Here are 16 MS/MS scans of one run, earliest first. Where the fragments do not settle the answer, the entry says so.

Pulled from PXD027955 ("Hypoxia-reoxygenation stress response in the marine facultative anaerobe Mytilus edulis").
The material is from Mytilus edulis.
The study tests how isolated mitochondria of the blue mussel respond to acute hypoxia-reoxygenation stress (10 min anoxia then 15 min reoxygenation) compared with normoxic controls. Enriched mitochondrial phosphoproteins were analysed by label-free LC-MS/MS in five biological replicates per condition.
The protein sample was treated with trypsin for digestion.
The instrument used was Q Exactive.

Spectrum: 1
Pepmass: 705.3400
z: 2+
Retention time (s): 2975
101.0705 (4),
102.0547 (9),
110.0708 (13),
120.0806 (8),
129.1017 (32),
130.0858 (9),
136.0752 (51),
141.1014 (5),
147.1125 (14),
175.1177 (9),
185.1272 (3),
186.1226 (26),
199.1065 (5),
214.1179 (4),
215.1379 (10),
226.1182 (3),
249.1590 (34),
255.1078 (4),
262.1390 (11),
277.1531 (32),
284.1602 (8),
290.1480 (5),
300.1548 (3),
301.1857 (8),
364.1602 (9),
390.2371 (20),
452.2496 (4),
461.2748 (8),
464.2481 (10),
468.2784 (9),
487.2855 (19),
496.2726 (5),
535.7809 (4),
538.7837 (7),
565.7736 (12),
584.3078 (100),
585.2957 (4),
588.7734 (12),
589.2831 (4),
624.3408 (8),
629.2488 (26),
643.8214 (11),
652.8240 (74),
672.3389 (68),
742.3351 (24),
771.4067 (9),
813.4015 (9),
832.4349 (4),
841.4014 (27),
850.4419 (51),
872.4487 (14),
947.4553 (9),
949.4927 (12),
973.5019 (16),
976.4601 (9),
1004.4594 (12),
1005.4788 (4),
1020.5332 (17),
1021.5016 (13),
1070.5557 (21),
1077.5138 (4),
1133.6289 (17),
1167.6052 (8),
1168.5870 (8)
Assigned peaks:
102.0547: imm E
129.1017: y1-H2O
130.0858: y1-NH3
147.1125: y1
186.1226: a2
214.1179: b2
262.1390: y2
832.4349: y8
Plausible peptides:
* NVTM[Oxidation]DEAATVVDK via the M+1 peak, probability 60%
* anything else, probability 40%

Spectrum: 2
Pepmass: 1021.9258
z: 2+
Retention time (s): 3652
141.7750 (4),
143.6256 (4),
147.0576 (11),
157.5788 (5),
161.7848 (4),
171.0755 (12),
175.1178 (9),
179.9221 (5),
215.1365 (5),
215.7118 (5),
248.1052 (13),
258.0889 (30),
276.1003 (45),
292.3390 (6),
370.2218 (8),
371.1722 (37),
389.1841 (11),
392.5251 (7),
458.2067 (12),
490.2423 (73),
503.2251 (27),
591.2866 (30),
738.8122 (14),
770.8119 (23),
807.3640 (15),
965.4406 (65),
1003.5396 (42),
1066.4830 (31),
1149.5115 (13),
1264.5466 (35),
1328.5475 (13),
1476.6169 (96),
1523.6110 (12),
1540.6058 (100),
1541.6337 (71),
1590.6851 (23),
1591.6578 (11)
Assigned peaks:
147.0576: a1
175.1178: y1
215.1365: internal TL
248.1052: a2
258.0889: b2-H2O
276.1003: b2
371.1722: b3-H2O
389.1841: b3
490.2423: y4
503.2251: b4
591.2866: y5
738.8122: y14-CH4SO++
770.8119: y14++
807.3640: y7
965.4406: y9
1066.4830: y10
1149.5115: y11-CH4SO
1264.5466: y12-CH4SO
1328.5475: y12
1476.6169: y14-CH4SO
1523.6110: y14-NH3
1540.6058: y14
Plausible peptides:
* C[Propionamide]TLNPDDM[Oxidation]TGTSETPMSR, probability 75%
* anything else, probability 25%

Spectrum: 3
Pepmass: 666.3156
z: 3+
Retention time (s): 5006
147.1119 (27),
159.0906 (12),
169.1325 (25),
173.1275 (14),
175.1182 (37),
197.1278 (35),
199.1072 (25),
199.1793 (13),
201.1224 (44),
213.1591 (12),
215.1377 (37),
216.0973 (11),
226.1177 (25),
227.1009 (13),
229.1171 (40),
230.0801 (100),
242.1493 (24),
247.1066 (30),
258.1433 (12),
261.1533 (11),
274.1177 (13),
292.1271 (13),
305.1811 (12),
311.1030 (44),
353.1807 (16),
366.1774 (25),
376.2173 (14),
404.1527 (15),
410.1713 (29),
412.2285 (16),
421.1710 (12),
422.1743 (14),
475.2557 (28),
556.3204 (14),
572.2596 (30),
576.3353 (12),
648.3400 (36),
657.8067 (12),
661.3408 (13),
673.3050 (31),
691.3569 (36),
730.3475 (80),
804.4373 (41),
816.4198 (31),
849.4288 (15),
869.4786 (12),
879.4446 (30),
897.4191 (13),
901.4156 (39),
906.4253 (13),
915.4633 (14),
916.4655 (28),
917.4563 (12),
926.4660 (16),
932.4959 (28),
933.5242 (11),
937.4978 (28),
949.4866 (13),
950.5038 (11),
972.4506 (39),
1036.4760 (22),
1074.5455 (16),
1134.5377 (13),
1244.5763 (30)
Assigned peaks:
147.1119: y1
247.1066: b2-CH4SO
258.1433: y2-NH3
311.1030: b2
410.1713: b3
412.2285: y3
572.2596: y4
673.3050: y5
901.4156: y7
972.4506: y8
Plausible peptides:
* YM[Oxidation]VLDLGGGTADITC[Carbamidomethyl]HQK via the M+2 peak, probability 99%

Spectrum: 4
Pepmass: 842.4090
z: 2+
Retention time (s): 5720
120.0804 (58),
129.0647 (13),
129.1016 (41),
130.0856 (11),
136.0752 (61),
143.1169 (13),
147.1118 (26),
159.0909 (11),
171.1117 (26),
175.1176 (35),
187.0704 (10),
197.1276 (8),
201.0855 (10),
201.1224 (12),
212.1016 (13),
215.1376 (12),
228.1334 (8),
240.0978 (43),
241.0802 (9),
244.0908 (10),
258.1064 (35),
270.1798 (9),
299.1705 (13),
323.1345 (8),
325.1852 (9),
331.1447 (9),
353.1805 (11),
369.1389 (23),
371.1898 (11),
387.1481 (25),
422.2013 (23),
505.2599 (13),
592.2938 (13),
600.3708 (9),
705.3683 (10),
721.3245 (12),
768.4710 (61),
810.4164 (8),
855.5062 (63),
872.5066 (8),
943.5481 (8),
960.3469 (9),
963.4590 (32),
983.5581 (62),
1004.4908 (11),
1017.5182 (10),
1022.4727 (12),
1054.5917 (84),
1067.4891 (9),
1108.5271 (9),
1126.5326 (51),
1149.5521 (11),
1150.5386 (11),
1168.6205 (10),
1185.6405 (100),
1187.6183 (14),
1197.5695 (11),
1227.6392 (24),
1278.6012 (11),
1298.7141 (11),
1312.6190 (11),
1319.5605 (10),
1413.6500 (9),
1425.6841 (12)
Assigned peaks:
129.1016: y1-H2O
130.0856: y1-NH3
136.0752: imm Y
147.1118: y1
201.1224: y2-NH3
240.0978: b2-H2O
241.0802: b2-NH3
258.1064: b2
353.1805: b3-H2O
371.1898: b3
505.2599: y5
592.2938: y6
705.3683: y7
963.4590: y9
1126.5326: y10
1312.6190: y12
1425.6841: y13
Plausible peptides:
* EQLSVYEELSGTEAK via the M+1 peak, probability 99%

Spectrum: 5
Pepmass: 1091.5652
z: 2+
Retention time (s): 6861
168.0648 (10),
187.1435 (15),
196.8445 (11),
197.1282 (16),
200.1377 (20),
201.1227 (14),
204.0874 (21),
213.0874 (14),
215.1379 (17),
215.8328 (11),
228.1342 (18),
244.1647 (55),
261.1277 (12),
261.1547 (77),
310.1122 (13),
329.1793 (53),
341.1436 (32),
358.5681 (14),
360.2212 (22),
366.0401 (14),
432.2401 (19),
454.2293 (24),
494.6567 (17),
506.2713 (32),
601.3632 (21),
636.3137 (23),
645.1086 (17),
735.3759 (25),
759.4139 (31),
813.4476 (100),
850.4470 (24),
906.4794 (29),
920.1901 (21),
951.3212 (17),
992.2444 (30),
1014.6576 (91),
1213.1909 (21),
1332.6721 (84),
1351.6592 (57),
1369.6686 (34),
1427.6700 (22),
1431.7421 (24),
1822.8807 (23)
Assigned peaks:
187.1435: a2
197.1282: b2-H2O
200.1377: internal LN-CO
201.1227: internal SL
213.0874: internal PD
215.1379: b2
228.1342: internal LN
261.1547: y2
310.1122: internal N[Deamidated]GH
329.1793: b3
341.1436: internal PDQ
360.2212: y3
454.2293: internal LPDQ
601.3632: y5
813.4476: y7
1332.6721: y12
1351.6592: b13-H2O
1369.6686: b13
1431.7421: y13
1822.8807: b17
Plausible peptides:
* TLNLN[Deamidated]GHVGFDSLPDQLVNK, probability 85%
* anything else, probability 15%

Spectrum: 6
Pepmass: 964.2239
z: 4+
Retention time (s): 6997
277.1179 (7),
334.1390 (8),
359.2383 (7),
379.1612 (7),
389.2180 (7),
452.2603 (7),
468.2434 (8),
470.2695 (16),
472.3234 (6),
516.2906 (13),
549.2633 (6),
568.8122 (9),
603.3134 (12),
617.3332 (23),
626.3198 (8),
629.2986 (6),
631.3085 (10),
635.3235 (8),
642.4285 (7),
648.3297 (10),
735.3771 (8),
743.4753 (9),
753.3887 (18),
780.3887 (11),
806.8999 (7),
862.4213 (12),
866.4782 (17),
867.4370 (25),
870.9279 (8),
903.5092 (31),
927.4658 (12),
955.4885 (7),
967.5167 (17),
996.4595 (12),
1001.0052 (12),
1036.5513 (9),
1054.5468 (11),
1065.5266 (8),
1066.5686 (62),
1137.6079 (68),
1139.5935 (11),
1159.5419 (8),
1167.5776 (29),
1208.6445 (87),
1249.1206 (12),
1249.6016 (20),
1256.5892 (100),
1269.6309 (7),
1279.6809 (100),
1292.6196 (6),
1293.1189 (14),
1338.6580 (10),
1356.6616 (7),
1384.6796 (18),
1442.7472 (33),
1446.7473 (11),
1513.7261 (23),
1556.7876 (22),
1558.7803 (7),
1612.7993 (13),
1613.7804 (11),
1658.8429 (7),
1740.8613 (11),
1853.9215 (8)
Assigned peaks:
277.1179: internal FE
334.1390: internal GFE
389.2180: internal FLQ
452.2603: b4-H2O
470.2695: b4
516.2906: y5
617.3332: y6
626.3198: b12-H2O++
635.3235: b12++
735.3771: b7-H2O
753.3887: b7
780.3887: y7
806.8999: y14++
862.4213: b16++
866.4782: b8
867.4370: y8
870.9279: y15++
927.4658: y16++
967.5167: b9
996.4595: y9
1001.0052: y17++
1036.5513: b10-H2O
1054.5468: b10
1065.5266: y18++
1159.5419: y10
1167.5776: y20++
1249.1206: y21++
1256.5892: y11
1269.6309: b12
1292.6196: y22++
1293.1189: y22++ M+1
1338.6580: b13-H2O
1356.6616: b13
1384.6796: y12
1513.7261: y13
1558.7803: b15-H2O
1612.7993: y14
1740.8613: y15
1853.9215: y16
Plausible peptides:
* ELARPGELTSNTSYGFEFLQVEKPYESYTGANVR via the M+1 peak, probability 99%

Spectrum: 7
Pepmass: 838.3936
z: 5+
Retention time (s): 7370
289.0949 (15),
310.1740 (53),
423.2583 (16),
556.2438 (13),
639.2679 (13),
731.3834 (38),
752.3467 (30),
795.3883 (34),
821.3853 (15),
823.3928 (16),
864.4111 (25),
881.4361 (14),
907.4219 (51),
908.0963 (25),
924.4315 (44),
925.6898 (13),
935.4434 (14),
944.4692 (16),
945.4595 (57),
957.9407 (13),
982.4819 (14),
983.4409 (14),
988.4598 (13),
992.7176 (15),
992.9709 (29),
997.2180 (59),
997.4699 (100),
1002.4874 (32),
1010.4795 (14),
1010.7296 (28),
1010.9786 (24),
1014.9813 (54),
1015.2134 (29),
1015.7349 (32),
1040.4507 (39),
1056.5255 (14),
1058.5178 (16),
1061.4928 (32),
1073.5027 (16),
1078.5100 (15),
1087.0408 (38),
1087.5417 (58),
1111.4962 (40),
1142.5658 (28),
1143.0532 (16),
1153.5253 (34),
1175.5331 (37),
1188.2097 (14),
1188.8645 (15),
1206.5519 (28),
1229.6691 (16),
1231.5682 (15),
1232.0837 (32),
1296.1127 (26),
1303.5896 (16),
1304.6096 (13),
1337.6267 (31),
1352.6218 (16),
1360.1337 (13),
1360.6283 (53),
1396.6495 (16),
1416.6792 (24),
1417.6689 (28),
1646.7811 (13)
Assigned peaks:
310.1740: y2
423.2583: y3
795.3883: y6
924.4315: y7
944.4692: y15++
982.4819: y24+++
992.9709: y16-H2O++
1058.5178: y17++
1061.4928: y8
1078.5100: y26+++
1087.0408: y18++
1087.5417: y18++ M+1
1142.5658: y19-NH3++
1175.5331: y9
1303.5896: y10
1352.6218: y34+++
1360.1337: y22++
1360.6283: y22++ M+1
1416.6792: y11
1646.7811: y13
Plausible peptides:
* MAGTEVDHIC[Carbamidomethyl]QLIEEC[Carbamidomethyl]QGLDKIETLQNHENEEIYK via the M+1 peak, probability 70%
* MAGTEVDHIC[Carbamidomethyl]QLIEEC[Carbamidomethyl]Q[Deamidated]GLDKIETLQNHENEEIYK, probability 15%
* anything else, probability 15%
The extra dalton could be deamidation or an isotope peak.

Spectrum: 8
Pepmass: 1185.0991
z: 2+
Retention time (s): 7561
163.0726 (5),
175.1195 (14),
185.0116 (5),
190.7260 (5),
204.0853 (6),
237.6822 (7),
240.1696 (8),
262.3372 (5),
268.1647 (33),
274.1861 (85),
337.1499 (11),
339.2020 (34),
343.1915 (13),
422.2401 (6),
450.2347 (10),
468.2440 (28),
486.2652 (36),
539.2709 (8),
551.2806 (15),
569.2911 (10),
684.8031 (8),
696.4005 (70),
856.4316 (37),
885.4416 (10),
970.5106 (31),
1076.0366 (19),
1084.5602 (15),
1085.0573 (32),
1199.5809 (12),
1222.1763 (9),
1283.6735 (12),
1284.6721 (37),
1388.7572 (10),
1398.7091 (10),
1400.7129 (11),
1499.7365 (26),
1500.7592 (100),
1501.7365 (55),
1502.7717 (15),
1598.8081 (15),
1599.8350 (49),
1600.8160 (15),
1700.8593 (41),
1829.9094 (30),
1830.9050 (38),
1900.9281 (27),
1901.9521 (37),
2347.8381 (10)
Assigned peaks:
175.1195: y1
268.1647: internal PGL
274.1861: y2
337.1499: b4-H2O
339.2020: internal APGL
450.2347: b5-H2O
468.2440: b5
486.2652: y4
569.2911: internal PGLAET
696.4005: y6
856.4316: y7
1283.6735: y11
1284.6721: y11 M+1
1398.7091: y12
1499.7365: y13
1598.8081: y14
Plausible peptides:
* EAPGLAETVTDSNILC[Carbamidomethyl]PLPDVR via the M+2 peak, probability 80%
* EAPGLAETVTDSN[Deamidated]ILC[Carbamidomethyl]PLPDVR via the M+1 peak, probability 10%
The extra dalton could be deamidation or an isotope peak.

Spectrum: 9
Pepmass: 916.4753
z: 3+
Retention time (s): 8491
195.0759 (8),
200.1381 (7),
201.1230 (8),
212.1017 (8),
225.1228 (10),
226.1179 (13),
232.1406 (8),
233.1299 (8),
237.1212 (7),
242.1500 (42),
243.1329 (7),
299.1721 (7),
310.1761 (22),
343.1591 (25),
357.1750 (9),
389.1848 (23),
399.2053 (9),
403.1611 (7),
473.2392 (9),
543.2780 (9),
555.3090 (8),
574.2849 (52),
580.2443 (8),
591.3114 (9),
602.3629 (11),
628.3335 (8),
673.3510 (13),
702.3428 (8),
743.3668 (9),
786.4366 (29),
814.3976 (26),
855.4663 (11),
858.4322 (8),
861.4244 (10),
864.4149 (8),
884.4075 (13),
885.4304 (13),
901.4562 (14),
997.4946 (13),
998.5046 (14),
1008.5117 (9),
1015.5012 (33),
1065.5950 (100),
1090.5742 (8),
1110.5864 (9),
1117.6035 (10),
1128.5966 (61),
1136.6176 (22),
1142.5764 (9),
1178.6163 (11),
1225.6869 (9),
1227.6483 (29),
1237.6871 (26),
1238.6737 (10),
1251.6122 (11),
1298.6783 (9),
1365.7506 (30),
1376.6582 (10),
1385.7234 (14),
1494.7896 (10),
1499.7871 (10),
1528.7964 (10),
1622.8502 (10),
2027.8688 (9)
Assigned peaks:
201.1230: internal VT
225.1228: b2-NH3
237.1212: y3++
242.1500: b2
243.1329: internal LE
310.1761: y2
343.1591: internal LND
357.1750: internal LEN
389.1848: b3
473.2392: y3
574.2849: y4
673.3510: y5
786.4366: y6
858.4322: b7
901.4562: y7
997.4946: y8-H2O
998.5046: y8-H2O M+1
1015.5012: y8
1110.5864: y9-H2O
1128.5966: y9
1227.6483: y10
1298.6783: y11
1385.7234: y12
1499.7871: y13
Plausible peptides:
* LQM[Oxidation]LENIFDKNSAVLNDIVTYYK, probability 75%
* anything else, probability 25%

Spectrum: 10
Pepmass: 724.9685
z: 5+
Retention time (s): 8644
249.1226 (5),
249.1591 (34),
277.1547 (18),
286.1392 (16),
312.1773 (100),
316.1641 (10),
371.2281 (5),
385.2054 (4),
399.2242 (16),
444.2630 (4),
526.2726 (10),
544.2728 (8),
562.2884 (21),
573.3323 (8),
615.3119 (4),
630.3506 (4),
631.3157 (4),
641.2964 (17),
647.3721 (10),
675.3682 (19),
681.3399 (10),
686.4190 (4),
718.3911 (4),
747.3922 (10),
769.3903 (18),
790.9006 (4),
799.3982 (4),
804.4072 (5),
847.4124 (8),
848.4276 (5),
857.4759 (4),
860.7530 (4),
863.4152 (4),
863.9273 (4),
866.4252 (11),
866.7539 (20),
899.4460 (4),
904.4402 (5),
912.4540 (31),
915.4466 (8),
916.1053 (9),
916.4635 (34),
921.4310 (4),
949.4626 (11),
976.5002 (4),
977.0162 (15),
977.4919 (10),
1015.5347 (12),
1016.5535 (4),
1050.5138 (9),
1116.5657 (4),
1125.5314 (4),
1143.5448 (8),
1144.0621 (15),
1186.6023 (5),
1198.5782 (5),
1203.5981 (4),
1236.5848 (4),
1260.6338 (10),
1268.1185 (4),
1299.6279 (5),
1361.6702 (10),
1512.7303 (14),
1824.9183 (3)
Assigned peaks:
249.1226: internal TF
249.1591: a2
277.1547: b2
286.1392: internal LGD
312.1773: y2
316.1641: internal PFA
385.2054: y6++
399.2242: internal LLGD
526.2726: y4
544.2728: b5-H2O
562.2884: b5
641.2964: y5
647.3721: a6
675.3682: b6
681.3399: y12++
769.3903: y6
804.4072: y22+++
847.4124: y23+++
857.4759: b8-H2O
863.9273: y15++
866.4252: y24+++
866.7539: y24+++ M+1
899.4460: y7-NH3
912.4540: y16++
915.4466: y25+++
916.4635: y7
976.5002: y17++
1015.5347: y8
1116.5657: y9
1186.6023: y10-NH3
1203.5981: y10
1260.6338: y11
1361.6702: y12
Plausible peptides:
* YLLGDIVTFGEGDSSIKPFAFTGSTVFKDVDHR via the M+2 peak, probability 99%

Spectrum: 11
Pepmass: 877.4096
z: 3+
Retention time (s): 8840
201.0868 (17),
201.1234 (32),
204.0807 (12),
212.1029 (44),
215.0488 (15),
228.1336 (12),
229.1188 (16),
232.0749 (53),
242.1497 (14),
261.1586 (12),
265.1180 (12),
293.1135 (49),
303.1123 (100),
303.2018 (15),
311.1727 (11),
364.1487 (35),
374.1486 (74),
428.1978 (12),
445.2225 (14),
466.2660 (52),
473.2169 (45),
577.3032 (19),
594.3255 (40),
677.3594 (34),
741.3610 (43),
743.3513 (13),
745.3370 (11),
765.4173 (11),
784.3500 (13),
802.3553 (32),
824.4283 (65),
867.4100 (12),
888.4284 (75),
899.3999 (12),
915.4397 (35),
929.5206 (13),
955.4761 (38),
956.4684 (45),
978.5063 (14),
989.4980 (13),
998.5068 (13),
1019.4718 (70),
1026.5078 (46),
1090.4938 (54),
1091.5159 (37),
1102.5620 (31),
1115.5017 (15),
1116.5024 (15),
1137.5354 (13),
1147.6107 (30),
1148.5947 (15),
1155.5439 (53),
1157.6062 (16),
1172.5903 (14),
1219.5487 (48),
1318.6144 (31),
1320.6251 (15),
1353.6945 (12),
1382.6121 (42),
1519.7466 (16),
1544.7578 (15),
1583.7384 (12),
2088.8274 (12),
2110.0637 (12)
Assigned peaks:
201.0868: internal EA
201.1234: internal SL
204.0807: a2
228.1336: internal AVG
232.0749: b2
242.1497: internal AAV
265.1180: internal YE-CO
293.1135: internal YE
303.1123: b3
303.2018: y3
364.1487: internal YEA
374.1486: b4
445.2225: a5
466.2660: y4
473.2169: b5
577.3032: y5-NH3
594.3255: y5
677.3594: y6-CH4SO
741.3610: y6
745.3370: b8
802.3553: b9
824.4283: y7-CH4SO
888.4284: y7
915.4397: b10
955.4761: y8-CH4SO
1019.4718: y8
1026.5078: y9-CH4SO
1115.5017: b12-H2O
1116.5024: b12-H2O M+1
1155.5439: y10-CH4SO
1219.5487: y10
1318.6144: y11-CH4SO
1382.6121: y11
Plausible peptides:
* AC[Carbamidomethyl]AAVGQSGLMSLYEAMFM[Oxidation]QYGVK via the M+2 peak, probability 99%

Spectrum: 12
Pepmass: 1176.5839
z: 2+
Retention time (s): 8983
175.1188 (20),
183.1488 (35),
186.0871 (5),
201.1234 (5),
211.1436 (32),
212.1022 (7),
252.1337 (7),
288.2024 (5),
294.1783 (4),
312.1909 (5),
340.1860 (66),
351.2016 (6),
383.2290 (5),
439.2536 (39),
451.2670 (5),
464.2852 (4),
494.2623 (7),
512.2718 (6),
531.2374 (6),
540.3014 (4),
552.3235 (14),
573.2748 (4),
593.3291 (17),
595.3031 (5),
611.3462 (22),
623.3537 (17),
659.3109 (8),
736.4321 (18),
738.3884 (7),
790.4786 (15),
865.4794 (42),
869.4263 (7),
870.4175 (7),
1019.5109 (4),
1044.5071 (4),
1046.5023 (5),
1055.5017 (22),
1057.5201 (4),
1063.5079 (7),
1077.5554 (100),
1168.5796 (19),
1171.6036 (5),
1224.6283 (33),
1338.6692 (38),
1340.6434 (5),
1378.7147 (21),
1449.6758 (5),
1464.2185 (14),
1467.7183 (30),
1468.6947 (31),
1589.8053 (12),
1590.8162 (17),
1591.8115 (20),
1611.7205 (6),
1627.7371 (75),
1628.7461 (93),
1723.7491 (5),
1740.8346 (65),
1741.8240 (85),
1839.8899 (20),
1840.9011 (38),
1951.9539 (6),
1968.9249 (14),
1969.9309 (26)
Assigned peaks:
175.1188: y1
183.1488: internal PI-CO
211.1436: internal PI
252.1337: b3-H2O
288.2024: y2
312.1909: internal TPI
340.1860: internal PIE
383.2290: b4
439.2536: internal PIEV
451.2670: y3
494.2623: b5-H2O
512.2718: b5
552.3235: y4
593.3291: b6-H2O
611.3462: b6
623.3537: y5
736.4321: y6
865.4794: y7
1077.5554: y9
1224.6283: y10
1338.6692: y11
1467.7183: y12
1468.6947: b13-H2O
1627.7371: y13
1628.7461: y13 M+1
1740.8346: y14
1741.8240: y14 M+1
1839.8899: y15
1840.9011: y15 M+1
1968.9249: y16
1969.9309: y16 M+1
Plausible peptides:
* ATPIEVLC[Carbamidomethyl]ENFPDELATYLR via the M+1 peak, probability 99%

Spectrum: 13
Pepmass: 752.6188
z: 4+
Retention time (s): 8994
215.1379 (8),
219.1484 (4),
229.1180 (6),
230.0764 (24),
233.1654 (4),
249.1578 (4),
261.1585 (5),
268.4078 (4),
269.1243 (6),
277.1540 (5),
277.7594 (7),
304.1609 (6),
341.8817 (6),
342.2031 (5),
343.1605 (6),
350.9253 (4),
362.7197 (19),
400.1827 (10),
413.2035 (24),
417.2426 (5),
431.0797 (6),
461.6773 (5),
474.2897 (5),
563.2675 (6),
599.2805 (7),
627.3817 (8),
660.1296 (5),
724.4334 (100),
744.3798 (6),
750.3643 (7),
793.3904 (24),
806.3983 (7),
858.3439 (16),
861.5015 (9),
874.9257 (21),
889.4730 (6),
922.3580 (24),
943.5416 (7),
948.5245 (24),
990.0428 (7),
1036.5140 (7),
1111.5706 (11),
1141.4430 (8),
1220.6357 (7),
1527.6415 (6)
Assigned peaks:
230.0764: b2
249.1578: internal LY-CO
277.1540: internal LY
304.1609: y2
343.1605: b3
362.7197: y6++
400.1827: b4
413.2035: internal PVTD
417.2426: y3
599.2805: internal PVTDW
627.3817: y5
724.4334: y6
793.3904: y13++
874.9257: y14++
948.5245: y8
Plausible peptides:
* DNLGFPVTDWLYSSWNYSHPPLLER via the M+1 peak, probability 99%

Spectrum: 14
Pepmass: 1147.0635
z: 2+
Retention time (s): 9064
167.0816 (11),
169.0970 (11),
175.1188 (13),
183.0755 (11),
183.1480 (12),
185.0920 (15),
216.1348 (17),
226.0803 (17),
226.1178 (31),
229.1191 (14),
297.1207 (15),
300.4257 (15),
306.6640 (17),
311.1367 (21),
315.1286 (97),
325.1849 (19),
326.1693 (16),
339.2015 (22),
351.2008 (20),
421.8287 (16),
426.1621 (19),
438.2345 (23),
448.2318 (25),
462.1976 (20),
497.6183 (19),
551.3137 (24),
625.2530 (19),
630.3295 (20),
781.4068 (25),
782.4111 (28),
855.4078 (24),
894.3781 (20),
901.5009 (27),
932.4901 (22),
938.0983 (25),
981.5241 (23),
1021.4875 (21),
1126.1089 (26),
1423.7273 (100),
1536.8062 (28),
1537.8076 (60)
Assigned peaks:
183.0755: b2-NH3
229.1191: internal LD
297.1207: b3-H2O
311.1367: internal FY
315.1286: b3
351.2008: y3
426.1621: internal DFY
438.2345: y4
462.1976: b4
551.3137: y5
625.2530: b5
781.4068: y7
782.4111: y7 M+1
981.5241: y9
1423.7273: y13
1536.8062: y14
1537.8076: y14 M+1
Plausible peptides:
* AQDFYMILDDVSITELSFGK via the M+1 peak, probability 99%

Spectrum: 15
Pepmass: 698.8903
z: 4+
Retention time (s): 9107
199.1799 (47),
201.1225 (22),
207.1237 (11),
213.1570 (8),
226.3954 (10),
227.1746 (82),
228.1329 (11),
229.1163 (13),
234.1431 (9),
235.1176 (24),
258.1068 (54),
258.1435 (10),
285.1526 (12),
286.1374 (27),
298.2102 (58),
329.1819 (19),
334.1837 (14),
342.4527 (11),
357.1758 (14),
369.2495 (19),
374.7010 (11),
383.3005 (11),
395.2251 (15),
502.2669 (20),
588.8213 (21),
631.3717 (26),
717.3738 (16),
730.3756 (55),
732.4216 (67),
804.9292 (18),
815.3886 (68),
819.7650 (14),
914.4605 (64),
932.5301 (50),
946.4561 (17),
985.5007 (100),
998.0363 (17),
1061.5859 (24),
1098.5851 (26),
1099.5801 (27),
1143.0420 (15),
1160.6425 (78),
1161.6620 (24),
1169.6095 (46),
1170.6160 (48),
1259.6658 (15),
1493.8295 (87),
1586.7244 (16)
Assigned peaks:
228.1329: b3
234.1431: y2
258.1068: internal AGE
285.1526: internal GIN
286.1374: internal GEV
329.1819: a4
334.1837: internal PHV
357.1758: b4
502.2669: internal IMEK
631.3717: y6
732.4216: y7
932.5301: y9
998.0363: y18++
1061.5859: y10
1160.6425: y11
1493.8295: y14
Plausible peptides:
* VAGEVLDIMEKIPHVVESLTGINISK via the M+1 peak, probability 90%

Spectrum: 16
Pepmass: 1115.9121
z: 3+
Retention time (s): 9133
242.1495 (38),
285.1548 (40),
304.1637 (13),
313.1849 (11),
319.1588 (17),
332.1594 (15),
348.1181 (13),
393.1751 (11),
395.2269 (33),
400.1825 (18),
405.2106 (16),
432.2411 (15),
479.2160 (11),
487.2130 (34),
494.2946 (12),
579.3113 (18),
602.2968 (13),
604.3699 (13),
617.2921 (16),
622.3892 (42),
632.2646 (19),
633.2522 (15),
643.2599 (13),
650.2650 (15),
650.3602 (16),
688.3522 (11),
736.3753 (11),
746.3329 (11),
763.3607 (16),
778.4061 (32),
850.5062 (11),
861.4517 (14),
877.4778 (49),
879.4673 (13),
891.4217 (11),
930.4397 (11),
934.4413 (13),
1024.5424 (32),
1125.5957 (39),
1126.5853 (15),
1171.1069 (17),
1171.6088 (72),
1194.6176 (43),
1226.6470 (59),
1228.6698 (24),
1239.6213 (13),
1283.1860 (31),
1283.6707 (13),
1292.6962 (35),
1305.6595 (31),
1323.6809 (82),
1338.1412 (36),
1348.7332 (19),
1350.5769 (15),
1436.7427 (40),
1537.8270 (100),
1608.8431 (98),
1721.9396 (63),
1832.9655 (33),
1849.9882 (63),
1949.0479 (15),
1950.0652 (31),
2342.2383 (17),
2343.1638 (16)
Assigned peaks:
242.1495: internal IQ
285.1548: b3
304.1637: internal GFV
313.1849: internal QLA
393.1751: internal STGF
395.2269: y3
400.1825: b4
405.2106: internal YIQ
479.2160: internal DSYI
487.2130: b5
494.2946: y4
604.3699: y5-H2O
622.3892: y5
632.2646: b6-H2O
633.2522: b6-NH3
746.3329: b7-NH3
763.3607: b7
850.5062: y7
891.4217: b8
1171.1069: y21++
1171.6088: y21++ M+1
1194.6176: y10
1283.1860: y23-NH3++
1305.6595: y11-H2O
1323.6809: y11
1436.7427: y12
1537.8270: y13
1608.8431: y14
1721.9396: y15
1832.9655: y16-NH3
1849.9882: y16
1949.0479: y17
1950.0652: y17 M+1
Plausible peptides:
* NVADSYIQISTGFVQLATIENTELDKVFTK via the M+1 peak, probability 95%